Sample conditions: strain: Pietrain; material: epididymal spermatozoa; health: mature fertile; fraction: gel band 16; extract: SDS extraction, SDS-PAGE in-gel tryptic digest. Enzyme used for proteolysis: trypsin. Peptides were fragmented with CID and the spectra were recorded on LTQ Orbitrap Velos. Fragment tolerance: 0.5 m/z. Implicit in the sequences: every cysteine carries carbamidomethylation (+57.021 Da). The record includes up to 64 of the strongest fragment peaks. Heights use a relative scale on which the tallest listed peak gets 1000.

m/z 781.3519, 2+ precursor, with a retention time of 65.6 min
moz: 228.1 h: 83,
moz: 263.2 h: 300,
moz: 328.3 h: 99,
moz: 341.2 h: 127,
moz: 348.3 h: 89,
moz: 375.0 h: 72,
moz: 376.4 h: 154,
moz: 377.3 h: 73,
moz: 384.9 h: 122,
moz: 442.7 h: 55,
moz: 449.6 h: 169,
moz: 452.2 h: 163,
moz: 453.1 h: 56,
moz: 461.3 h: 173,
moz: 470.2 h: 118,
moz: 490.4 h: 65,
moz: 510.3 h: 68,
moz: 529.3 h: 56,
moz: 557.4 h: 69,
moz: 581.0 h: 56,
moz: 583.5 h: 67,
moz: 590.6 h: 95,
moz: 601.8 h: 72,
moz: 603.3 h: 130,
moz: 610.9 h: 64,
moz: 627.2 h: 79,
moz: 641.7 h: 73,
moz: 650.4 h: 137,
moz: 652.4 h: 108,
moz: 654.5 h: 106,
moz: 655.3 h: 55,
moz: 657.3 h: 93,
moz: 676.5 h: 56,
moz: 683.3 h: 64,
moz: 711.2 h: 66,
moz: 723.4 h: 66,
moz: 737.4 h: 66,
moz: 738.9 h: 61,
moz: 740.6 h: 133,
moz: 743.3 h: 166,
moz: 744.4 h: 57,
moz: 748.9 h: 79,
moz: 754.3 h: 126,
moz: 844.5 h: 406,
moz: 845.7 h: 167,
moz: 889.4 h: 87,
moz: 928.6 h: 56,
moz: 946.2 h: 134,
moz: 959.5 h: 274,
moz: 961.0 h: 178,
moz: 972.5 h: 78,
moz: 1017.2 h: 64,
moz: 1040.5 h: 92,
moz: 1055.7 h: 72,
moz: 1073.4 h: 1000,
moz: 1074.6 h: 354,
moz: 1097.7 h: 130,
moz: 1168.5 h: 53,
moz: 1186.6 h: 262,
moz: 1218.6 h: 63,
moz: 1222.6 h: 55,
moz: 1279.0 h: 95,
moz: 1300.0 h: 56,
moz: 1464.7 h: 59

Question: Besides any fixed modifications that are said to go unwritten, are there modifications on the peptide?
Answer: No, there is none to report.

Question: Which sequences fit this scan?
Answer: FDLLNDTCLEGHQ
Match probability: 0.99

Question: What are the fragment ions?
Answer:
b2 263.2
y3 341.2
a3 348.3
b3 376.4
y4-18 452.2
a4 461.3
y4 470.2
y5 583.5
b5 603.3
y11(2+) 650.4
y6 743.3
y6 iso1 744.4
y7 844.5
y7 iso1 845.7
y8 959.5
y9 1073.4
y9 iso1 1074.6
y10-18 1168.5
y10 1186.6